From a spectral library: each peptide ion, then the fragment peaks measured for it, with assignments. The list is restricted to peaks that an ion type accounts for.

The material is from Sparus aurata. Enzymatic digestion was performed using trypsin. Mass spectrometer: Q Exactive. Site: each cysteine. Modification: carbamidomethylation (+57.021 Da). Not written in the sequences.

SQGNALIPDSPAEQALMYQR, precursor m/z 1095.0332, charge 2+
175.119 / 0.05 y1+
216.097 / 0.03 b2+
243.108 / 0.03 GNA internal
299.171 / 0.02 NAL internal
356.192 / 0.05 GNAL internal
370.137 / 0.02 b4-NH3+
387.162 / 0.02 b4+
440.188 / 0.05 b5-H2O+
441.171 / 0.05 b5-NH3+
458.198 / 0.07 b5+
466.241 / 0.02 y3+
497.235 / 0.02 PAEQA internal
543.289 / 0.03 a6+
553.272 / 0.05 b6-H2O+
554.253 / 0.07 b6-NH3+
571.282 / 0.07 b6+
656.375 / 0.02 a7+
666.356 / 0.02 b7-H2O+
667.343 / 0.04 b7-NH3+
684.367 / 0.03 b7+
710.363 / 0.02 y5+
1206.590 / 0.06 y10+
1293.624 / 0.14 y11+
1487.683 / 0.02 y13-H2O+
1488.678 / 0.03 y13-NH3+
1505.702 / 1.00 y13+
1618.791 / 0.09 y14+
1731.867 / 0.04 y15+
Conf.: 0.99

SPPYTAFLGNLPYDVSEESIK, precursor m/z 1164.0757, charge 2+
185.092 / 0.31 b2+
233.128 / 0.14 PY-CO internal
261.123 / 0.09 PY internal
264.134 / 0.10 b3-H2O+
282.145 / 0.19 b3+
344.161 / 0.07 PYT-H2O internal
347.228 / 0.12 y3+
358.176 / 0.18 PPY internal
362.171 / 0.07 PYT internal
376.150 / 0.15 PYD internal
417.214 / 0.11 a4+
445.209 / 0.18 b4+
459.224 / 0.15 PPYT internal
475.218 / 0.08 PYDV internal
476.273 / 0.10 y4+
528.247 / 0.13 b5-H2O+
530.260 / 0.11 PPYTA internal
546.256 / 0.09 b5+
599.282 / 0.20 b6-H2O+
605.315 / 0.08 y5+
617.293 / 0.19 b6+
677.329 / 0.10 PPYTAF internal
692.346 / 0.27 y6+
736.363 / 0.07 a7+
746.350 / 0.14 b7-H2O+
764.360 / 0.22 b7+
791.415 / 0.28 y7+
859.435 / 0.11 b8-H2O+
877.446 / 0.24 b8+
906.441 / 0.12 y8+
934.476 / 0.08 b9+
1120.557 / 0.13 y20++
1143.590 / 0.06 b11-H2O+
1144.577 / 0.08 b11-NH3+
1148.542 / 0.07 y10-H2O+
1161.596 / 0.15 b11+
1166.558 / 1.00 y10+
1279.642 / 0.21 y11+
1393.688 / 0.14 y12+
1450.707 / 0.67 y13+
1563.793 / 0.31 y14+
1710.859 / 0.23 y15+
1711.861 / 0.29 y15+ iso1
1781.898 / 0.17 y16+
1882.940 / 0.11 y17+
2143.062 / 0.18 y19+
Conf.: 0.99

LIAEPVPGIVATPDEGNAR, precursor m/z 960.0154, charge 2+
155.081 / 0.07 PG internal
169.133 / 0.16 PV-CO internal
175.119 / 0.05 y1+
197.129 / 0.12 PV internal
199.180 / 0.26 a2+
201.087 / 0.10 AE internal
227.175 / 0.25 b2+
268.165 / 0.18 PGI internal
298.140 / 0.07 AEP internal
298.213 / 0.17 b3+
367.234 / 0.16 VPGI internal
397.207 / 0.08 AEPV internal
417.221 / 0.06 y4+
427.254 / 0.12 b4+
438.270 / 0.06 PGIVA internal
539.315 / 0.06 PGIVAT internal
546.262 / 0.16 y5+
623.375 / 0.07 b6+
648.829 / 0.20 y13++
758.340 / 0.29 y7+
859.391 / 0.21 y8+
930.424 / 0.24 y9+
1029.498 / 0.27 y10+
1142.572 / 0.08 y11+
1296.653 / 1.00 y13+
1492.768 / 0.27 y15+
1493.774 / 0.37 y15+ iso1
Conf.: 0.99